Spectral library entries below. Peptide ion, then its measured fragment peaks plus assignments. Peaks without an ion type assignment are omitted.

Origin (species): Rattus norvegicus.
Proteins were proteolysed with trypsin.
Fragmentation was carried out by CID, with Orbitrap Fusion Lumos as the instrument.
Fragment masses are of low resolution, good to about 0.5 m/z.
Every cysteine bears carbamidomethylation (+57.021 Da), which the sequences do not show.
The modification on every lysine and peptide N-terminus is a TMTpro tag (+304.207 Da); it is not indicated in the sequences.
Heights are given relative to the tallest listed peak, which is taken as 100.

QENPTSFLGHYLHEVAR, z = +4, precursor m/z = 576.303
(814.2 68) [y(14)²⁺]
(765.8 23) [y(13)²⁺]
(715.1 85) [y(12)²⁺]
(677.4 21) [b(3)+i]
(676.4 59) [b(3)]
(671.6 38) [y(11)²⁺]
(639.7 23) [b(9)²⁺]
(598.2 30) [y(10)²⁺]
(562.4 28) [b(2)]
(543.2 100) [y(14)³⁺]
(541.5 63) [y(9)²⁺]
(474.3 11) [y(4)]
(434.4 7) [b(1)+i]
(433.3 25) [b(1)]
Estimated confidence: 0.98